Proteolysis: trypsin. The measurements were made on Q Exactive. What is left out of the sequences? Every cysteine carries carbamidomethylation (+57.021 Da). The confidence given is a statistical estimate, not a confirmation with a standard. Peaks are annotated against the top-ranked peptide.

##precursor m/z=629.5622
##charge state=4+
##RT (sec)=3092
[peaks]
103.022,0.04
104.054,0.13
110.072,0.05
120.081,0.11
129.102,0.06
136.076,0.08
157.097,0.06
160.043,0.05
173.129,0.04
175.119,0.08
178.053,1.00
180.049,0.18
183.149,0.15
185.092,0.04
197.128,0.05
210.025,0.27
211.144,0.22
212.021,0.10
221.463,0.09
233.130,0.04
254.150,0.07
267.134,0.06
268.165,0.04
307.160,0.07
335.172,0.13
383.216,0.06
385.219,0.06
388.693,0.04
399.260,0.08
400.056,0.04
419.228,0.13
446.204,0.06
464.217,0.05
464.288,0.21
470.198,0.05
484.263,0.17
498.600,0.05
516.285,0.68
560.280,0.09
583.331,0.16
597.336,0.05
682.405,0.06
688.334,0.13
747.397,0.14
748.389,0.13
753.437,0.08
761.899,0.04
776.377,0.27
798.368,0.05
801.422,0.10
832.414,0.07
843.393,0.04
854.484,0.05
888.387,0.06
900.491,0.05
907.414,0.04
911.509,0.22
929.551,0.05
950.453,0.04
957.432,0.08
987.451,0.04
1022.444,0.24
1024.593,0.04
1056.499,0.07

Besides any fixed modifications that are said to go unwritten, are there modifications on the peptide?
The answer is no.

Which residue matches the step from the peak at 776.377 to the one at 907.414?
The distance between the peaks is 131.037, which fits the residue mass of methionine (M), 131.040.

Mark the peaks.
ion	m/z
y1	175.119
y3	383.216
y4	484.263
y5	583.331
y6	682.405
y7	753.437
y8	854.484
y9	911.509
y10	1024.593
y15++	747.397
y15+++	498.600
b3	385.219
b5++	307.160
b6	776.377
b6++	388.693
b7	907.414
b8	1022.444
internal PSGNN	470.198
Imm-M	104.054
Imm-H	110.072
Imm-Y	136.076

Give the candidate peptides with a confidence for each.
IRDMPYMDPSGNNLGTAVVTAHR 0.99

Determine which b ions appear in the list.
b3, b5, b6, b7 and b8.

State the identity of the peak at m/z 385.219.
Ion b3 is the peak at m/z 385.219: the first 3 residues (IRD), charge 1+.

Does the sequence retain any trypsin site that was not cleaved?
missed=1; after R2.

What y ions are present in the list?
y1, y3, y4, y5, y6, y7, y8, y9, y10 and y15.